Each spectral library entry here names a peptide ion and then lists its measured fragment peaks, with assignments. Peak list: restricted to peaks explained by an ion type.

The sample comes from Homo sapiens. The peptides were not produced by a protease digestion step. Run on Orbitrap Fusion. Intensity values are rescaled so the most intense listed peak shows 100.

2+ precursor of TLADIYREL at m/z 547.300
84.045 , 1 (E-H2O immonium) / 86.097 , 18 (L/I immonium) / 136.077 , 5 (Y immonium) / 187.146 , 49 (a2) / 215.141 , 19 (b2) / 243.137 , 2 (y2-H2O) / 286.179 , 4 (b3) / 300.159 , 2 (int LAD) / 400.224 , 2 (y3-NH3) / 401.209 , 3 (b4)
417.251 , 3 (y3) / 514.295 , 4 (b5) / 580.318 , 22 (y4) / 693.402 , 20 (y5) / 808.430 , 27 (y6) / 833.462 , 3 (b7) / 879.468 , 100 (y7) / 962.508 , 4 (b8) / 1093.603 , 95 (prec)
Match probability: 99%

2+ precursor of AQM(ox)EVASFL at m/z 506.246
84.044 , 2 (E-H2O immonium) / 86.096 , 100 (L/I immonium) / 101.071 , 2 (Q immonium) / 102.055 , 2 (E immonium) / 120.081 , 73 (F immonium) / 132.102 , 34 (y1) / 200.103 , 5 (b2) / 279.170 , 21 (y2) / 376.153 , 8 (int M(ox)EV) / 437.240 , 4 (y4)
476.181 , 6 (b4) / 575.250 , 13 (b5) / 646.288 , 12 (b6) / 715.309 , 22 (b7-H2O) / 733.319 , 22 (b7) / 862.376 , 18 (b8-H2O) / 880.385 , 11 (b8)
Match probability: 99%

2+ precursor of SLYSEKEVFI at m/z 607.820
86.095 , 17 (L/I immonium) / 120.080 , 27 (F immonium) / 132.102 , 12 (y1) / 136.075 , 19 (Y immonium) / 173.128 , 36 (a2) / 201.123 , 10 (b2) / 223.109 , 2 (int YS-CO) / 251.102 , 2 (int YS) / 279.170 , 24 (y2) / 345.177 , 2 (int SEK)
364.187 , 5 (b3) / 387.187 , 2 (int EKE) / 468.735 , 4 (b8^2+) / 474.221 , 4 (int SEKE) / 598.818 , 5 (prec-H2O^2+) / 635.376 , 3 (y5) / 708.356 , 4 (b6) / 764.422 , 5 (y6) / 819.392 , 3 (b7-H2O) / 837.398 , 9 (b7)
851.450 , 13 (y7) / 936.468 , 57 (b8) / 1014.516 , 46 (y8) / 1083.537 , 58 (b9) / 1214.632 , 100 (prec)
Match probability: 99%

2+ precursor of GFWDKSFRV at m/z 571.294
84.081 , 1 (K-NH3 immonium) / 120.081 , 9 (F immonium) / 159.093 , 8 (W immonium) / 177.104 , 4 (a2) / 508.293 , 4 (y4) / 636.389 , 5 (y5) / 751.416 , 6 (y6) / 920.468 , 2 (y7-NH3) / 937.497 , 9 (y7) / 1084.571 , 1 (y8)
1141.588 , 100 (prec)
Match probability: 99%

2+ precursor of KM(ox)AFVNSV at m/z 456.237
84.080 , 100 (K-NH3 immonium) / 87.055 , 40 (N immonium) / 118.087 , 77 (y1) / 120.081 , 38 (F immonium) / 187.108 , 21 (y2-H2O) / 205.119 , 99 (y2) / 212.140 , 14 (b2-CH4SO) / 276.138 , 13 (b2) / 302.135 , 15 (y3-NH3) / 319.162 , 20 (y3)
347.174 , 12 (b3) / 397.697 , 16 (b7^2+) / 494.242 , 13 (b4) / 529.315 , 15 (b5-CH4SO) / 593.313 , 47 (b5)
Match probability: 99%